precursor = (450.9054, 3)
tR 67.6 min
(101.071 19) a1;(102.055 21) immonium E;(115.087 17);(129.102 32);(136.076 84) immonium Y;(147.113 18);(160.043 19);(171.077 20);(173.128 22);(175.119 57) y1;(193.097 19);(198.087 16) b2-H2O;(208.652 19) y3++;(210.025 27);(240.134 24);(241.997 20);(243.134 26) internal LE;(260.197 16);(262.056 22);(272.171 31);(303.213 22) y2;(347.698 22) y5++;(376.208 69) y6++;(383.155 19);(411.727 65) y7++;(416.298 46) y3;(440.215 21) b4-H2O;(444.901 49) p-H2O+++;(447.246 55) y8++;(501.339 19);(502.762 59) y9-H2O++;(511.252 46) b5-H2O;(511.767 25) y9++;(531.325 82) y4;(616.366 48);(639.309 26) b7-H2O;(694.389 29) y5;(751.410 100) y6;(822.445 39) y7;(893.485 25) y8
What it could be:
- QSLEAAGYDLKR	0.99
Explained intensity: 73%
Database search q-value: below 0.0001
Source protein: Uncharacterized protein (PA0660, Q9I5R1)
Residues: 242-253
Species: Pseudomonas aeruginosa

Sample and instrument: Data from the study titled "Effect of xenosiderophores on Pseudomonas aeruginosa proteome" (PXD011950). The sample was sourced from Pseudomonas aeruginosa PAO1. Conditions of this sample: strain: PAO1; material: cell lysate; medium: iron-starvation medium. Enzyme: trypsin. The peptides were measured on Q Exactive.